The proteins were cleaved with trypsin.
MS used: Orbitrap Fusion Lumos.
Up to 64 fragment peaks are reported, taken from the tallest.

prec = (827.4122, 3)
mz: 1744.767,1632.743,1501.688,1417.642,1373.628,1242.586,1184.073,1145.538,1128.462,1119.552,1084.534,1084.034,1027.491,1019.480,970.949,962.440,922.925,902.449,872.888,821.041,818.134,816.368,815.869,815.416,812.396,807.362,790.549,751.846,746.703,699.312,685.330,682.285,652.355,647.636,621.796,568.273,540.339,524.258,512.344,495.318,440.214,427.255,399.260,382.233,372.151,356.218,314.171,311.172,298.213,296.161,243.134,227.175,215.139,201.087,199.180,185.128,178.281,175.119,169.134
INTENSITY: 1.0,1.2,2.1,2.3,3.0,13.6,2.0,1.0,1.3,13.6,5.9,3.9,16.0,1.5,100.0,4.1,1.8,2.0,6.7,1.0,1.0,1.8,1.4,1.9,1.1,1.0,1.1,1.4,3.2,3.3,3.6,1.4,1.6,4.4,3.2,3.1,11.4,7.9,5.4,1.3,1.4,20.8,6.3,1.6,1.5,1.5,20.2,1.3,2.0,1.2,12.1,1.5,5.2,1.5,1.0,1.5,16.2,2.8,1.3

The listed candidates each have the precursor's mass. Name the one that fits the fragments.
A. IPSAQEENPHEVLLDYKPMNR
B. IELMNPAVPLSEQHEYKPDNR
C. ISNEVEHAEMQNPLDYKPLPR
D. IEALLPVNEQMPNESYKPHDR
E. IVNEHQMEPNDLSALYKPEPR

D, i.e. IEALLPVNEQMPNESYKPHDR. Looking at matched b and y ions, we get 2 for A, 5 for B, 2 for C, 22 for D and 2 for E.

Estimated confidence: 99%
Ions assigned:
175.119: y1+
524.258: y4+
652.355: y5+
815.416: y6+
902.449: y7+
1145.538: y9+
1242.586: y10+
621.796: y10++
1373.628: y11+
1501.688: y12+
815.869: y13++
1744.767: y14+
872.888: y14++
970.949: y16++
1027.491: y17++
1084.034: y18++
1119.552: y19++
746.703: y19+++
1184.073: y20++
243.134: b2+
314.171: b3+
427.255: b4+
540.339: b5+
807.362: y13-NH3++
962.440: y16-NH3++
296.161: b3-H2O+
215.139: a2+
399.260: a4+
512.344: a5+
185.128: internal-AL
199.180: internal-LL-CO
201.087: internal-EA
227.175: internal-LL
298.213: internal-ALL
311.172: internal-PVN
372.151: internal-NEQ
440.214: internal-PVNE
568.273: internal-PVNEQ
699.312: internal-PVNEQM
816.368: y13++ M+1
1084.534: y18++ M+1